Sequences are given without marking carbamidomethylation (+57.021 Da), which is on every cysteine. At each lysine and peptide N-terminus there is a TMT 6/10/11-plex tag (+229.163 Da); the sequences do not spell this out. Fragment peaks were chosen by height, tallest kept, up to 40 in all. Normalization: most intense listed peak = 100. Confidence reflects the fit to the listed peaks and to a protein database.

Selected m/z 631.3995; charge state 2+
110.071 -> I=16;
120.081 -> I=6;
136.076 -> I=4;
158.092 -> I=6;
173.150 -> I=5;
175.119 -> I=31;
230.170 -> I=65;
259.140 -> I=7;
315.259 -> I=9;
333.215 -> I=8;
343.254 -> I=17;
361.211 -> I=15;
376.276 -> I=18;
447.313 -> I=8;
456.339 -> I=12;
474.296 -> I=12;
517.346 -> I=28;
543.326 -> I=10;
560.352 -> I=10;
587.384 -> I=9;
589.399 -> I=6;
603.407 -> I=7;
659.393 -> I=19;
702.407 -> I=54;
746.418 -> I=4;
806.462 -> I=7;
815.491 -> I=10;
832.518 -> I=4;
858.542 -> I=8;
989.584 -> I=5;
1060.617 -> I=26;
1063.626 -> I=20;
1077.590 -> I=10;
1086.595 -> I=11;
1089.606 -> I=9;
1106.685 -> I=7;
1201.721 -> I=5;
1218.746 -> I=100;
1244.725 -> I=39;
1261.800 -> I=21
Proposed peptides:
1) LIFPGEK, probability 90%
Molecular formula: C55[13C]8H102N10[15N]2O14
Theoretical neutral mass: 1260.7848 Da
Cleavages seen: 4 of 6
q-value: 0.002
Precursor neutral mass: 1260.784 Da
Order not fixed by the main ion series: P4-E6
Matched peaks: 230.17 -> whole tag | 1261.80 -> precursor | 659.39 -> y4 | 376.28 -> y1 | 343.25 -> b1 | 456.34 -> b2 | 315.26 -> a1 | 806.46 -> y5 | 603.41 -> b3 | 120.08 -> F immonium

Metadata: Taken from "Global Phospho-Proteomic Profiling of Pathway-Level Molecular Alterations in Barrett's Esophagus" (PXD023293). Origin (species): Homo sapiens. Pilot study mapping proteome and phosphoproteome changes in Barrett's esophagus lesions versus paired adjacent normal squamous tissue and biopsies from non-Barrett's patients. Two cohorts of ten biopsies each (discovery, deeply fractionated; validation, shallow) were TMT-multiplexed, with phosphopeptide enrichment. Recorded for this sample: material: esophageal biopsy; multiplexed: Barrett's esophagus, paired adjacent normal and non-Barrett's control biopsies. Digestion protease: trypsin. The experiment used Q Exactive HF-X as its mass spectrometer. Fragment m/z values are singly charged equivalents where a charge could be assigned, and as recorded otherwise.